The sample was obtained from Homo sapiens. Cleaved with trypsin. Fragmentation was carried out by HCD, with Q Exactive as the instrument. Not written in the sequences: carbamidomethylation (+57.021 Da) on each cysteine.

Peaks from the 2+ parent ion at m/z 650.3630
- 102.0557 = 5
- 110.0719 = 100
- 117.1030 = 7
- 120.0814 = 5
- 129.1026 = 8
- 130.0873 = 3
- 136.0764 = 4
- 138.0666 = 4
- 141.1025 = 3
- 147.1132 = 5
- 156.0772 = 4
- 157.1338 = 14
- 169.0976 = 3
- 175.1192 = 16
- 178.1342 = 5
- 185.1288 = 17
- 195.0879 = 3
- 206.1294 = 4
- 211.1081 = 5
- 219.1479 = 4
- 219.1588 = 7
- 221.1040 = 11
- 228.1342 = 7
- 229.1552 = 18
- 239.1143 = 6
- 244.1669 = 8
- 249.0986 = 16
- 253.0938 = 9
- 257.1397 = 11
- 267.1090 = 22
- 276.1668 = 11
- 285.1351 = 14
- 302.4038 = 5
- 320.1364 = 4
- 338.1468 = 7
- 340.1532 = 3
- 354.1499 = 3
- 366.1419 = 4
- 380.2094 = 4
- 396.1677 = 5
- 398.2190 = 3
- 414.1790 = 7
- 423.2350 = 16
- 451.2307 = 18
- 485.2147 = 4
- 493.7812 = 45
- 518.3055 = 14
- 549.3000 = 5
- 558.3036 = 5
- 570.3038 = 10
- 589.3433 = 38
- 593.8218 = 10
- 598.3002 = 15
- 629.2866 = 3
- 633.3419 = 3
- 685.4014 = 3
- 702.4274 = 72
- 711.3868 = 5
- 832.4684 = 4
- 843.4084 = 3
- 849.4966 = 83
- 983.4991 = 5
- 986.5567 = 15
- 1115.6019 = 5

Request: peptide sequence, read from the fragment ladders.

The 2+ precursor at m/z 650.3630 corresponds to a neutral mass of 1298.711 Da.

The y-ion series, read from the C-terminus, with a start of 19.018 (water plus a proton):
y1 175.1192: +156.1014 = R
y2 276.1668: +101.0476 = T
y ion 518.3055: +242.1387 = possibly E + L/I, or K + N (order not shown)
y ion 589.3433: +71.0378 = A
y ion 702.4274: +113.0841 = L/I
y ion 849.4966: +147.0692 = F
y ion 986.5567: +137.0601 = H
y ion 1115.6019: +129.0452 = E
Mass difference, last y ion to MH+: 184.12 = possibly A + L/I (order not shown)

b series, read from the N-terminus, starting from a proton (1.007):
b2 185.1288: +184.1215 = possibly A + L/I (order not shown)
b4 451.2307: +266.1019 = possibly E + H (order not shown)
b5 598.3002: +147.0695 = F
b6 711.3868: +113.0866 = L/I

From these steps alone: {184.1215}EHFLA{242.1387}TR. L is written for L/I.

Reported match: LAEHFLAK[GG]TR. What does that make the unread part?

184.1215 Da is LA, whose residues add up to 184.121.
242.1387 Da is K[GG], whose residues add up to 242.138.
The whole peptide comes to 1298.710 Da, against 1298.711 measured.

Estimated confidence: 0.99
Fragment annotation: {"102.0557": "imm E", "110.0719": "imm H", "120.0814": "imm F", "157.1338": "a2", "175.1192": "y1", "185.1288": "b2", "239.1143": "EH-CO internal", "249.0986": "EH-H2O internal", "257.1397": "HF-CO internal", "267.1090": "EH internal", "276.1668": "y2", "285.1351": "HF internal", "320.1364": "AEH-H2O internal", "338.1468": "AEH internal", "396.1677": "EHF-H2O internal", "398.2190": "HFL internal", "414.1790": "EHF internal", "423.2350": "a4", "451.2307": "b4", "485.2147": "AEHF internal", "493.7812": "y7++", "518.3055": "y3", "549.3000": "y8-H2O++", "558.3036": "y8++", "570.3038": "a5", "589.3433": "y4", "593.8218": "y9++", "598.3002": "b5", "685.4014": "y5-NH3", "702.4274": "y5", "711.3868": "b6", "832.4684": "y6-NH3", "849.4966": "y6", "986.5567": "y7", "1115.6019": "y8"}